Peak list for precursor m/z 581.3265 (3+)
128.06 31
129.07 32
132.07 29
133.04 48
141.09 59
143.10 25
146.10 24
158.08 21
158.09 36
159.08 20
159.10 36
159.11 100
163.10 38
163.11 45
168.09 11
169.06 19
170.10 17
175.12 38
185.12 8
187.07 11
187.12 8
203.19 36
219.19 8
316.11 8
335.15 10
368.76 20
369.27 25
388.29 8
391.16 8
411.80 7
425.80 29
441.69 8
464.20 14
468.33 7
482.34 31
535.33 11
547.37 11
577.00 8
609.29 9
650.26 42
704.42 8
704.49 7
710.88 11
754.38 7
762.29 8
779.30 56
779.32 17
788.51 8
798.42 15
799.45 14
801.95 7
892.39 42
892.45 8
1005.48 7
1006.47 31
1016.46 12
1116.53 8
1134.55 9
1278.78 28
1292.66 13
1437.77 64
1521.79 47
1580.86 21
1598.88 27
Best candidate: (itraq8)-K(itraq8)LLEGEEC(cam)R 0.99
Backbone bonds with an ion: 7 of 8
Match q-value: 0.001
Fragment assignments:
  779.30 y6
  133.04 Imm-C(cam)
  650.26 y5
  892.39 y7
  175.12 y1
  158.09 y1-NH3
  482.34 b3 2+
  425.80 b2 2+
  1278.78 b6
  369.27 b1 2+
  464.20 y3
  335.15 y2
  704.42 b7 2+
  762.29 y6-NH3
  316.11 internal-EGE
  1005.48 y8

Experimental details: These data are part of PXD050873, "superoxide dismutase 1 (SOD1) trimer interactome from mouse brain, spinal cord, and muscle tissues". The specimen is from Mus musculus. The proteins had been digested by trypsin. The instrument used was 5800 TOF/TOF.